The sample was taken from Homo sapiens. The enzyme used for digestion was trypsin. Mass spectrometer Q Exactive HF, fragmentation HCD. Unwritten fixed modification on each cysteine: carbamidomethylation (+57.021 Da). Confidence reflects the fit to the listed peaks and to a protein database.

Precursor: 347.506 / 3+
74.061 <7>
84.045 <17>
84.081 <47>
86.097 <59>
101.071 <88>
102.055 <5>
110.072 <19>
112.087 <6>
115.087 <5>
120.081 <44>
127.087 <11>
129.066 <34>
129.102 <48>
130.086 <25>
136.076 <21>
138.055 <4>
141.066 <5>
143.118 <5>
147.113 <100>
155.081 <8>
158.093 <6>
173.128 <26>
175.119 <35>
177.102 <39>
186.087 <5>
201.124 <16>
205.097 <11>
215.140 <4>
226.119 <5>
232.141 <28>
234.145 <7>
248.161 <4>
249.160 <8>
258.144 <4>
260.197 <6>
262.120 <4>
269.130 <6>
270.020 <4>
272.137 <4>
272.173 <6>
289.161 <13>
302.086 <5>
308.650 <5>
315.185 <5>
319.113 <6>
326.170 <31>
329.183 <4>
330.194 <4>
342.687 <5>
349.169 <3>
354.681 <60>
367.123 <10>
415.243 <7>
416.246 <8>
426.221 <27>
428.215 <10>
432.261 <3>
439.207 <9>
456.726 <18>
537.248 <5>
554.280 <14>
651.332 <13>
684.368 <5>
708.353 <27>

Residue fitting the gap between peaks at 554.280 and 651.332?
Gap 97.052: proline (P), residue mass 97.053.

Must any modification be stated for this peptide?
No, none to report.

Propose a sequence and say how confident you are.
1. GAGFGPQHNR	99%

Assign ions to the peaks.
84.045,immonium Q-17
101.071,a2
110.072,immonium H
112.087,immonium R-17
120.081,immonium F
127.087,internal GP-28
129.066,b2
155.081,internal GP
158.093,a3
175.119,y1
177.102,internal GF-28
186.087,b3
205.097,internal GF
226.119,internal PQ
262.120,internal GFG
269.130,y4-17^2+
272.137,y2-17
289.161,y2
326.170,y5^2+
354.681,y6^2+
426.221,y3
428.215,y7^2+
456.726,y8^2+
537.248,y4-17
554.280,y4
651.332,y5
708.353,y6

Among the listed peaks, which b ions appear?
b2 and b3.

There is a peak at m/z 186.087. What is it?
Ion: b3. m/z: 186.087. Corresponds to the first 3 residues (GAG), charge 1+.

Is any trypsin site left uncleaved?
There are none.

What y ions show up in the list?
y1, y2, y3, y4, y5, y6, y7 and y8.